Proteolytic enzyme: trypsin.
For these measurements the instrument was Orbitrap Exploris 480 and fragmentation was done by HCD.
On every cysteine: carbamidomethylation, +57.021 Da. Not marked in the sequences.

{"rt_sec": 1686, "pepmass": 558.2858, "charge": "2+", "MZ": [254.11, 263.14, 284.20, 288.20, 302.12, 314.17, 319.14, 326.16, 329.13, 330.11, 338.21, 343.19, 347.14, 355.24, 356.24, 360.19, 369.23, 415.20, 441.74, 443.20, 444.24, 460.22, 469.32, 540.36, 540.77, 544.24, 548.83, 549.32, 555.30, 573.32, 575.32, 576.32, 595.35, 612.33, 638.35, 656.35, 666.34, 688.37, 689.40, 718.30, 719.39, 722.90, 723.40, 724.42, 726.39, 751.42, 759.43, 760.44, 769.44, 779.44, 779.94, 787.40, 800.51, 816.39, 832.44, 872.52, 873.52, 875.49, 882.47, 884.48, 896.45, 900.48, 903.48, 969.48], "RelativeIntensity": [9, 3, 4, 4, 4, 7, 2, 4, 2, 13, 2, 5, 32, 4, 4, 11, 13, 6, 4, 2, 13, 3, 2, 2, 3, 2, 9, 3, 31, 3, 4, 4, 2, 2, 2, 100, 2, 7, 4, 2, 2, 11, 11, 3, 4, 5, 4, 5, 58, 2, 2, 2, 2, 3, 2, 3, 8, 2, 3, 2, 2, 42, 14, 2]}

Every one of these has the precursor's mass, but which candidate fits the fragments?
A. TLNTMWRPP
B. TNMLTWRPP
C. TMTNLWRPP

The answer is B.

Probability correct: 0.99
Annotation:
* 319.14 = a3
* 329.13 = b3-H2O
* 330.11 = b3-NH3
* 343.19 = int WR
* 347.14 = b3
* 369.23 = y3
* 441.74 = y7-H2O++
* 443.20 = b4-NH3
* 444.24 = int TWR
* 460.22 = b4
* 544.24 = b5-NH3
* 555.30 = y4
* 656.35 = y5
* 751.42 = y6-H2O
* 769.44 = y6
* 882.47 = y7-H2O
* 900.48 = y7